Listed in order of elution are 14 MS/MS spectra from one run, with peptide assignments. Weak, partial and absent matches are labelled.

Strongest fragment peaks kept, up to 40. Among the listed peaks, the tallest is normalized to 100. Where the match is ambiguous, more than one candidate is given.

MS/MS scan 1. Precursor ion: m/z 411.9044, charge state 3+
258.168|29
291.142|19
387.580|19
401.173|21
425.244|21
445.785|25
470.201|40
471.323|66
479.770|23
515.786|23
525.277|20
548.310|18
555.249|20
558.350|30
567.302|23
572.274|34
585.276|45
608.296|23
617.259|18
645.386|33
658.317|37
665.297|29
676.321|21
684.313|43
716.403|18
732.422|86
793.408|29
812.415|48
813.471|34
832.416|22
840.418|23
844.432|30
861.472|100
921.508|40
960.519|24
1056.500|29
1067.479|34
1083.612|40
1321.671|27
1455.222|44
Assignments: 471.323 (y4), 558.350 (y5 +S), 645.386 (y6 +S), 732.422 (y7 +S), 861.472 (y8 +E), 479.770 (y9++ +P), 676.321 (b6), 844.432 (y8-NH3), 572.274 (b5-NH3), 658.317 (b6-H2O)
Potential peptides:
* FKPESSSPVKK (prob. 90%)

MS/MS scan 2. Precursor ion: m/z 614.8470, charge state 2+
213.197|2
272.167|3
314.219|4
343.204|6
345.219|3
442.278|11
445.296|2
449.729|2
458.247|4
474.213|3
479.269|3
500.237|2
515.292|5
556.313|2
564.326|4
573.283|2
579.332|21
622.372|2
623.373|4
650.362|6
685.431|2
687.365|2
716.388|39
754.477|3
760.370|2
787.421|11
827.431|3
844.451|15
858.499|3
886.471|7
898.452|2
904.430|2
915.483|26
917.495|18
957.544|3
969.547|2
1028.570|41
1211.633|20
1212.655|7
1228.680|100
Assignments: 272.167 (y2 +PR), 343.204 (y3 +A), 442.278 (y4 +V), 579.332 (y5 +H), 716.388 (y6 +H), 844.451 (y7 +Q), 915.483 (y8 +A), 458.247 (y8++), 1028.570 (y9 +I), 564.326 (y10++ +V), 650.362 (b6), 787.421 (b7 +H), 957.544 (b9 +VA), 479.269 (b9++), 827.431 (y7-NH3), 898.452 (y8-NH3), 449.729 (y8-NH3++), 1228.680 (p)
Potential peptides:
* TVIAQHHVAPR (prob. 99%)

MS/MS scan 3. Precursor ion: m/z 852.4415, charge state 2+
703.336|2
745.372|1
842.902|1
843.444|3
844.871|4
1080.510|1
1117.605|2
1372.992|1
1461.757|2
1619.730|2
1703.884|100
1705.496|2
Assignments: 1117.605 (y11), 1461.757 (y14 +SEK), 843.444 (p-H2O++)
Potential peptides:
* IESEKGKDAFPVAGQK (prob. 60%)

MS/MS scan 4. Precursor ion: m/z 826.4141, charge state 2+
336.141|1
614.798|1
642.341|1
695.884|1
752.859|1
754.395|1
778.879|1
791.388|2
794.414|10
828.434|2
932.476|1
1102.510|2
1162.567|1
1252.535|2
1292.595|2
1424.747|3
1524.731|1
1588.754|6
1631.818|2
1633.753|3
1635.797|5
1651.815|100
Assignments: 1292.595 (b11), 794.414 (p-CH4SO++), 1651.815 (p)
Potential peptides:
* NRVQNM(ox)ALYADVGGK (prob. 60%)

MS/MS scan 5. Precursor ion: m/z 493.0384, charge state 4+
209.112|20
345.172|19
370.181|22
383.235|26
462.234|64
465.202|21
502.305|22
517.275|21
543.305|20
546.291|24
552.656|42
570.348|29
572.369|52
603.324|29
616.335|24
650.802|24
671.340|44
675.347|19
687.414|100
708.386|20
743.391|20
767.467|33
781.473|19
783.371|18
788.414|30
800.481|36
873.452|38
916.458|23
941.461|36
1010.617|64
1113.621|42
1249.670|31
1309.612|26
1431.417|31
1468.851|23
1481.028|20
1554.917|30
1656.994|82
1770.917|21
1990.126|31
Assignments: 572.369 (y5), 800.481 (y7 +LD), 1010.617 (y9 +PI), 1554.917 (y14), 552.656 (y15+++ +T)
Potential peptides:
* AEITSSNKKPILDVTKPK (prob. 90%)

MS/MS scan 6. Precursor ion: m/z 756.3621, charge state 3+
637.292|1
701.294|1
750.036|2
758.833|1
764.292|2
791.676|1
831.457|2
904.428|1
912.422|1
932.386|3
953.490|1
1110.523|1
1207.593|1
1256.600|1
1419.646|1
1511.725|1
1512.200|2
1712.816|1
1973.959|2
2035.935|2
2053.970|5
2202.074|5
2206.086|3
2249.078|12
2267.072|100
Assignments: 1207.593 (y11), 2053.970 (y19), 764.292 (b7), 932.386 (b9 +PA), 2035.935 (y19-H2O), 1419.646 (b13-H2O), 2267.072 (p)
Potential peptides:
* RGDM(ox)SSNPAKETFTTGLDAPR (prob. 60%)

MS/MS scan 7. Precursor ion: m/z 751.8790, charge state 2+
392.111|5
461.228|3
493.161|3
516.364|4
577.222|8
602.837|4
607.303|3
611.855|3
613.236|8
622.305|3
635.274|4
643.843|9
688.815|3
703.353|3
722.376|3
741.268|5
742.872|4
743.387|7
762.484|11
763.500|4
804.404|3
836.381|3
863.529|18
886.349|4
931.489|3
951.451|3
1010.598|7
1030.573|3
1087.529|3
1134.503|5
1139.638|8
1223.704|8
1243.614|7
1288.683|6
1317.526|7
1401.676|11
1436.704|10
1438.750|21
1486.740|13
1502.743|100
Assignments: 762.484 (y6), 863.529 (y7 +T), 1010.598 (y8 +F), 1139.638 (y9 +E), 643.843 (y10++ +M(ox)), 493.161 (b4), 741.268 (b6 +FT), 742.872 (p-H2O++), 1502.743 (p)
Potential peptides:
* TDM(ox)EFTFVQLKK (prob. 90%)

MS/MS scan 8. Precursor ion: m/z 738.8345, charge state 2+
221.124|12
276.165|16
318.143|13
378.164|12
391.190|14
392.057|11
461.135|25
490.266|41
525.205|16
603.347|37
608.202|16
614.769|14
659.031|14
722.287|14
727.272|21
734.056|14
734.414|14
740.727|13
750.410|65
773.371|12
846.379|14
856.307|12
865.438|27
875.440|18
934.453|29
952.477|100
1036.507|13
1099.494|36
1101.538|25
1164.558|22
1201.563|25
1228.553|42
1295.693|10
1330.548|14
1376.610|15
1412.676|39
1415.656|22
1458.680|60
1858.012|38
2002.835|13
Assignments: 276.165 (y2 +TR), 391.190 (y3 +D), 490.266 (y4 +V), 603.347 (y5 +I), 750.410 (y6 +F), 865.438 (y7 +D), 952.477 (y8 +S), 1099.494 (y9 +M(ox)), 1228.553 (y10 +E), 614.769 (y10++), 378.164 (b3 +TFE), 525.205 (b4 +M(ox)), 727.272 (b6 +SD), 934.453 (y8-H2O), 856.307 (b7-H2O)
Potential peptides:
* TFEM(ox)SDFIVDTR (prob. 99%)

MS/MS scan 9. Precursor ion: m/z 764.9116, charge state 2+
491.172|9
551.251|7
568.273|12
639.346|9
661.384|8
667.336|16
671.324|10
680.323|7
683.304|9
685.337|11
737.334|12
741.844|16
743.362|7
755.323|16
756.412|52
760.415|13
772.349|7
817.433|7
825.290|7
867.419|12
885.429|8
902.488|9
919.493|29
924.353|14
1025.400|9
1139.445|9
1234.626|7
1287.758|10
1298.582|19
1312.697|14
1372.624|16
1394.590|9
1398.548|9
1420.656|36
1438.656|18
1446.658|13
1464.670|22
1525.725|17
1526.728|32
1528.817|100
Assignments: 902.488 (y7), 756.412 (p-NH3++), 1528.817 (p)
Potential peptides:
* EELAALDKEIEIR (prob. 60%)

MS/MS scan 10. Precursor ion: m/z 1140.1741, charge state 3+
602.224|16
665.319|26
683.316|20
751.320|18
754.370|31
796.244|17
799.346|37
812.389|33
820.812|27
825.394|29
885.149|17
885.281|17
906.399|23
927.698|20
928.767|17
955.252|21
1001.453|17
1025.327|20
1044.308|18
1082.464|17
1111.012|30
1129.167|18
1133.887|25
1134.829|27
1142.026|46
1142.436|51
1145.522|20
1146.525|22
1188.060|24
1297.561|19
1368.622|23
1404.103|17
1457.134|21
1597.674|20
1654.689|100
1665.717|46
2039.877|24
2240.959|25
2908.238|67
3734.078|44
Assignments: 812.389 (y6), 1597.674 (y13), 799.346 (y13++), 1654.689 (y14 +G), 2039.877 (y18), 1297.561 (y23++), 1368.622 (y25++ +AA), 1404.103 (y26++ +A), 2908.238 (y27 +T), 683.316 (b7), 754.370 (b8 +A), 825.394 (b9 +A), 1665.717 (b17), 665.319 (b7-H2O)
Potential peptides:
* (pyro)-QLSQATAAATNHTTDNGVGPEEESVDPNQYYK (prob. 90%)

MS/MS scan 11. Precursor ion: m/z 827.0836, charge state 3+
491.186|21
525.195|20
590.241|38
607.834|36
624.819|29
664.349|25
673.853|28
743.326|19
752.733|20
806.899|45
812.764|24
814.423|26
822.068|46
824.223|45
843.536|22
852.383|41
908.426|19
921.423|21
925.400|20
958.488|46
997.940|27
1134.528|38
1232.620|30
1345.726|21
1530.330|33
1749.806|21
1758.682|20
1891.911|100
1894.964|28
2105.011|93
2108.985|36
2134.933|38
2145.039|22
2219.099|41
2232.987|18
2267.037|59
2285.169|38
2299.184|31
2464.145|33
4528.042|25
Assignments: 852.383 (y7), 1134.528 (y10 +PNA), 673.853 (y12++ +VL), 1232.620 (b12), 1345.726 (b13 +L), 814.423 (b16++ +PNA), 2108.985 (y20-NH3), 664.349 (b13-H2O++)
Potential peptides:
* KQPAGNYSLSSVLPNAPDM(ox)AQFK (prob. 60%)

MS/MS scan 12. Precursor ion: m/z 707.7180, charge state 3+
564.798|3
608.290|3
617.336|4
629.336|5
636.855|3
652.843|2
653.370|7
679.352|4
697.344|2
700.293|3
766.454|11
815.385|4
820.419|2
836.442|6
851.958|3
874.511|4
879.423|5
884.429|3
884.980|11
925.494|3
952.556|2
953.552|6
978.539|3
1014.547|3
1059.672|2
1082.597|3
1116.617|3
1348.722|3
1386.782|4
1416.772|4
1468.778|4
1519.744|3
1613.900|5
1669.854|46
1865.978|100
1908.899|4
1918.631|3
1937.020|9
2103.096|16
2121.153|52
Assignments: 653.370 (y5), 766.454 (y6 +L), 952.556 (y8 +SV), 1937.020 (y16), 1468.778 (b13), 2121.153 (p)
Potential peptides:
* ALKENKDQLESVLEVLHR (prob. 60%)

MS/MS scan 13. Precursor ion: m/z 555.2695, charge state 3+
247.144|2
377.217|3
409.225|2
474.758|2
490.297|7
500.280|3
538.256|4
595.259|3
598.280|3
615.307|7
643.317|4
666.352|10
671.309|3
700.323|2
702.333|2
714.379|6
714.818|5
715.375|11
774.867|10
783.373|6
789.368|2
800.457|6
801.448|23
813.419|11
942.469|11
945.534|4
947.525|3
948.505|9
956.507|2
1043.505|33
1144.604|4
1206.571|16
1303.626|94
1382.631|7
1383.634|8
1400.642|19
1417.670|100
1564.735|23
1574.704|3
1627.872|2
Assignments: 409.225 (y3 +FSR), 538.256 (y4 +E), 666.352 (y5 +K), 813.419 (y6 +F), 942.469 (y7 +E), 1043.505 (y8 +T), 1206.571 (y9 +Y), 1303.626 (y10 +P), 1417.670 (y11 +N), 1564.735 (y12 +F), 247.144 (b2 +VF), 643.317 (y10-H2O++), 1400.642 (y11-NH3), 700.323 (y11-H2O++)
Potential peptides:
* VFNPYTEFKEFSR (prob. 99%)

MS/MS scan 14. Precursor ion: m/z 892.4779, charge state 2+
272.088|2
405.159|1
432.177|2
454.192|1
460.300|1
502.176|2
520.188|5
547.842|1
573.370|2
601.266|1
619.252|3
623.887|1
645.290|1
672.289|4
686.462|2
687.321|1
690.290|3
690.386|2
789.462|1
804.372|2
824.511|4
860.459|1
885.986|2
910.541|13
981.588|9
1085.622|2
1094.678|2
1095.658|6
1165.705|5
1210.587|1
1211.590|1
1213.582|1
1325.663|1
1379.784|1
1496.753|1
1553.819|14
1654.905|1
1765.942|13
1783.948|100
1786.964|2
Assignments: 573.370 (y5), 686.462 (y6 +I), 910.541 (y8 +SH), 981.588 (y9 +A), 1094.678 (y10 +L), 547.842 (y10++), 1165.705 (y11 +A), 1379.784 (y13 +DV), 1654.905 (y16 +TSS), 405.159 (b4), 520.188 (b5 +D), 619.252 (b6 +V), 690.290 (b7 +A), 1211.590 (b12), 1496.753 (b15 +LTA), 623.887 (y12-H2O++), 502.176 (b5-H2O), 672.289 (b7-H2O), 1783.948 (p)
Potential peptides:
* ETSSDVALASHILTALR (prob. 99%)

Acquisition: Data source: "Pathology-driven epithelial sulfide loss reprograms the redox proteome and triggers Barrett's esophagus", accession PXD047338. Sample organism: Homo sapiens. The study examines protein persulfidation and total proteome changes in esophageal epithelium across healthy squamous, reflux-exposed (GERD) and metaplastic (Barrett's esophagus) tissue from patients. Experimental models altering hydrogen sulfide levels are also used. Sample details: material: esophageal biopsy. The protease used was trypsin. Which instrument? timsTOF Pro 2.